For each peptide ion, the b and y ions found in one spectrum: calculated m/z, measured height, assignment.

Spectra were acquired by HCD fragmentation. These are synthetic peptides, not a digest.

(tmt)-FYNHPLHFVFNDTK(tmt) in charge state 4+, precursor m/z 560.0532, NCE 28
239.165 7 y2^2+
376.276 79 y1
380.205 8 b7^3+
396.206 11 b4^2+
427.234 4 y5^2+
429.228 32 b8^3+
462.250 20 b9^3+
477.323 61 y2
501.274 9 b6^2+
511.273 10 b10^3+
540.302 5 b2
549.287 19 b11^3+
550.303 4 y7^2+
569.803 100 b7^2+
587.630 28 b12^3+
592.350 47 y3
621.312 5 b13^3+
643.338 76 b8^2+
654.345 17 b3
692.872 78 b9^2+
706.393 30 y4
723.901 6 y10^2+
766.406 23 b10^2+
791.404 16 b4
823.427 10 b11^2+
853.462 19 y5
880.941 8 b12^2+
1001.541 4 b6

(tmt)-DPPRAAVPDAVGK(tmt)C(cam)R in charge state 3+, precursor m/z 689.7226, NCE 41
175.119 31 y1
335.150 3 y2
345.197 100 b1
348.206 3 b4^2+
375.218 11 y4^2+
383.724 1 b5^2+
419.243 4 b6^2+
424.752 6 y5^2+
442.250 6 b2
460.271 86 y6^2+
468.777 3 b7^2+
517.784 1 y7^2+
566.311 17 y8^2+
574.817 18 b9^2+
610.335 5 b10^2+
615.845 3 y9^2+
651.364 3 y10^2+
659.869 2 b11^2+
686.882 8 y11^2+
692.407 2 y3
695.404 2 b4
749.429 13 y4
764.933 3 y12^2+
813.459 3 y13^2+
848.497 3 y5
861.985 36 y14^2+
919.534 25 y6
947.024 1 b14^2+
1034.561 2 y7
1131.614 16 y8
1148.626 3 b9
1230.683 1 y9
1301.720 1 y10
1372.757 2 y11

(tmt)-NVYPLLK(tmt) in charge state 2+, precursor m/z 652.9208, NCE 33
344.213 49 b1
350.252 1 y4^2+
376.276 34 y1
431.784 1 y5^2+
443.282 68 b2
489.360 16 y2
602.444 6 y3
606.345 78 b3
699.497 100 y4
703.398 2 b4
816.482 9 b5
862.560 34 y5
929.566 8 b6
961.628 10 y6

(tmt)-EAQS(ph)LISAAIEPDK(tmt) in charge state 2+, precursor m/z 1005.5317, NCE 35
359.213 26 b1
376.276 100 y1
430.250 21 b2
491.303 3 y2
558.308 24 b3
588.355 98 y3
717.398 26 y4
830.482 12 y5
901.519 19 y6
951.475 7 b6
972.556 9 y7
1059.588 21 y8
1180.581 4 b9
1285.756 3 y10
1293.665 4 b10

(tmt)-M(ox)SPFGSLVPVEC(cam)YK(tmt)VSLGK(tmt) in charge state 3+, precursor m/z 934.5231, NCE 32
376.276 16 y1
377.206 23 b1
433.297 26 y2
464.238 24 b2
545.373 8 y6^2+
546.381 11 y3
626.905 9 y7^2+
633.413 37 y4
706.920 23 y8^2+
732.482 18 y5
765.380 5 b5
771.442 10 y9^2+
852.412 13 b6
869.502 100 y11^2+
919.036 19 y12^2+
965.496 15 b7
975.579 7 y13^2+
1019.095 4 y14^2+
1035.544 7 b14^2+
1047.605 7 y15^2+
1064.565 21 b8
1085.078 6 b15^2+
1089.740 7 y6
1169.666 22 y17^2+
1213.182 6 y18^2+
1737.997 6 y11

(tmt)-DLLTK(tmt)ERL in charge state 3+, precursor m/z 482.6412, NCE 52
132.102 3 y1
288.203 11 y2
345.197 100 b1
417.246 3 y3
438.279 2 y5^2+
458.281 49 b2
494.821 6 y6^2+
571.365 15 b3
579.860 2 b6^2+
672.413 4 b4
875.551 1 y5

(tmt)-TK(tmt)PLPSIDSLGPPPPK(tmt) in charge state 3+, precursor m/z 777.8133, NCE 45
237.168 9 y2^2+
285.694 34 y3^2+
331.218 9 b1
334.221 14 y4^2+
344.742 17 b2^2+
376.276 77 y1
382.747 3 y5^2+
393.268 4 b3^2+
449.810 44 b4^2+
473.328 100 y2
498.336 3 b5^2+
541.852 32 b6^2+
570.381 87 y3
598.394 7 b7^2+
655.908 52 b8^2+
667.434 44 y4
688.476 31 b2
699.424 11 b9^2+
764.487 5 y5
785.529 6 b3
821.508 4 y6
898.613 20 b4
1082.697 5 b6
1310.808 7 b8
1397.840 2 b9

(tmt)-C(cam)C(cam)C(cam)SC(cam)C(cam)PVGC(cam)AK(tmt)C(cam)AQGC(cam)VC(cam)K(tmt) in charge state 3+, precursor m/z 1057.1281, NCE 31
376.276 24 y1
390.201 21 b1
536.306 34 y2
550.232 13 b2
635.375 18 y3
710.262 16 b3
784.909 21 y9^2+
795.405 10 y4
797.294 10 b4
820.428 26 y10^2+
852.427 56 y5
900.443 18 y11^2+
928.954 100 y12^2+
957.325 31 b5
979.916 79 b12^2+
1027.014 74 y14^2+
1059.931 45 b13^2+
1095.449 34 b14^2+
1107.030 27 y15^2+
1117.355 45 b6
1159.479 73 b15^2+
1187.045 21 y16^2+
1187.989 15 b16^2+
1211.553 52 y8
1230.561 21 y17^2+
1268.005 27 b17^2+
1310.576 27 y18^2+
1313.477 55 b8
1317.539 18 b18^2+
1370.498 11 b9
1390.592 34 y19^2+
1397.554 16 b19^2+
1530.529 10 b10

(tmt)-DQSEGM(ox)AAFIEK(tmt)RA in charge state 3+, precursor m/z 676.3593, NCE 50
246.156 11 y2
302.211 35 y3^2+
345.197 100 b1
473.256 61 b2
496.808 6 y6^2+
560.288 46 b3
567.845 12 y8^2+
603.414 15 y3
689.330 28 b4
732.457 9 y4
746.352 81 b5
845.541 7 y5
992.609 9 y6
1063.646 11 y7
1134.683 7 y8

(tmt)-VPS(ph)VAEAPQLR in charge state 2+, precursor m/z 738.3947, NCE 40
175.119 40 y1
288.203 15 y2
329.239 100 b1
416.262 1 y3
513.314 23 y4
584.352 46 y5
713.394 6 y6
784.431 10 y7
883.500 9 y8

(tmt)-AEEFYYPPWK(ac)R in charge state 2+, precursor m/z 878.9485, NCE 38
175.119 58 y1
301.207 39 b1
345.224 9 y2
430.250 42 b2
531.304 27 y3
559.292 69 b3
628.357 16 y4
706.361 86 b4
725.409 75 y5
869.424 100 b5
888.473 18 y6
1032.488 55 b6
1051.536 17 y7
1198.604 22 y8
1327.647 13 y9
1456.690 9 y10

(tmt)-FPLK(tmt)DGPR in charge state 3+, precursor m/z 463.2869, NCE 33
175.119 7 y1
329.193 73 y3
377.239 13 b1
472.820 8 b4^2+
506.311 15 y7^2+
530.334 100 b5^2+
558.845 13 b6^2+
607.371 4 b7^2+